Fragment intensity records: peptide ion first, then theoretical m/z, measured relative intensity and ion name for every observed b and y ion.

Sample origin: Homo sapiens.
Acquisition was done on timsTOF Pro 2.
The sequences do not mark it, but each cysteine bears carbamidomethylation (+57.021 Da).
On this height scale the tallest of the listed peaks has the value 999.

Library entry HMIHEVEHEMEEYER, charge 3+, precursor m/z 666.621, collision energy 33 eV
382.191|483(b3) 438.705|562(b7++) 467.225|615(y3) 561.730|999(y8++) 571.756|331(b9++)
648.292|688(b5) 725.310|430(y5) 740.306|794(y11++) 747.361|840(b6) 808.836|648(y12++)
856.351|668(y6) 865.378|701(y13++) 876.403|463(b7) 985.393|377(y7) 1122.452|470(y8)
1251.495|675(y9) 1531.630|60(b12)

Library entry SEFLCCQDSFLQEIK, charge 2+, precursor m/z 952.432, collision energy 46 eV
364.150|879(b3) 389.239|562(y3) 477.234|912(b4) 517.298|486(y4) 630.382|786(y5)
637.265|726(b5) 777.451|486(y6) 864.483|999(y7) 925.354|349(b7) 979.509|459(y8)
1040.381|273(b8) 1107.568|311(y9) 1267.599|688(y10) 1427.629|229(y11) 1540.713|186(y12)

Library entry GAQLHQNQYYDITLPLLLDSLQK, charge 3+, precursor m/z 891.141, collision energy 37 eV
439.217|569(b8++) 475.287|290(y4) 507.267|279(b5) 513.813|394(y9++) 520.749|365(b9++)
570.355|340(y10++) 590.314|369(y5) 602.281|770(b10++) 659.794|548(b11++) 703.398|265(y6)
716.336|784(b12++) 749.369|365(b7) 766.860|999(b13++) 816.466|215(y14++) 816.483|390(y7)
823.402|330(b14++) 877.427|294(b8) 929.567|340(y8) 1026.619|501(y9) 1040.491|304(b9)
1041.555|283(b18++) 1139.703|115(y10) 1203.554|82(b10) 1240.751|197(y11) 1318.581|290(b11)
1353.835|286(y12) 1431.665|179(b12) 1468.862|197(y13)

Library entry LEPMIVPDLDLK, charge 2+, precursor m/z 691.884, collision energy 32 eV
243.134|244(b2) 260.197|541(y2) 471.227|292(b4) 488.308|999(y4) 683.380|259(b6)
895.459|209(b8) 912.540|486(y8) 1008.543|410(b9) 1123.570|226(b10) 1140.633|257(y10)
1236.654|408(b11)

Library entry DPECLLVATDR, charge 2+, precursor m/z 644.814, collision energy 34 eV
502.160|552(b4) 561.299|250(y5) 615.244|388(b5) 674.383|907(y6) 787.467|539(y7)
947.498|999(y8) 1076.541|467(y9)